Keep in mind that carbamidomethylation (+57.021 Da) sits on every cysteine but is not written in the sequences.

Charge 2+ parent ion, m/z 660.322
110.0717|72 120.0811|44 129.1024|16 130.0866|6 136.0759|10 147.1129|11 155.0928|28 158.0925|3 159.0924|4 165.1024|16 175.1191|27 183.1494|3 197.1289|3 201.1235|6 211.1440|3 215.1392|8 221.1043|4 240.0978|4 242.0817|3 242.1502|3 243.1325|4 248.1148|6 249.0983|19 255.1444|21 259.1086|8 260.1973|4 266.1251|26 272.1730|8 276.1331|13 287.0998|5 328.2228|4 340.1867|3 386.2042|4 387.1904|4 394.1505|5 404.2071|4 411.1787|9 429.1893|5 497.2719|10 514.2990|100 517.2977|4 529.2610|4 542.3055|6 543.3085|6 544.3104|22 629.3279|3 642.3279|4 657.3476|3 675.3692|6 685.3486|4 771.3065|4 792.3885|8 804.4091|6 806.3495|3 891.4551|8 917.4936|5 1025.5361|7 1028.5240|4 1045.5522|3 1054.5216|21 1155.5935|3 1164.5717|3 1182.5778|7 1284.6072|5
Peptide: HQYVYDPLER, 50%; else HQYVYDPIER, 50%
Identified fragments under the best match: H immonium (110.0717), Y immonium (136.0759), y1-NH3+ (158.0925), y1+ (175.1191), int. PL-CO (183.1494), int. PL (211.1440), int. LE-CO (215.1392), int. LE (243.1325), b2-H2O+ (248.1148), b2-NH3+ (249.0983), b2+ (266.1251), int. PLE (340.1867), b3-H2O+ (411.1787), b3+ (429.1893), y4-NH3+ (497.2719), y4+ (514.2990), y5+ (629.3279), y6+ (792.3885), b6+ (806.3495), y7+ (891.4551), y8+ (1054.5216), y9-H2O+ (1164.5717), y9+ (1182.5778)

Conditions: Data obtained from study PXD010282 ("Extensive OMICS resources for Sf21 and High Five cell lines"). Species listed for the study: Spodoptera frugiperda and Trichoplusia ni. The sample: strain: Sf21; material: cells; extract: tryptic peptides, high pH reversed-phase prefractionated; method: MaxQuant Andromeda peak list, HCD FTMS. Protease for the digest: trypsin. The peak lists were processed by MaxQuant, which moves fragments of known charge to their 1+ m/z.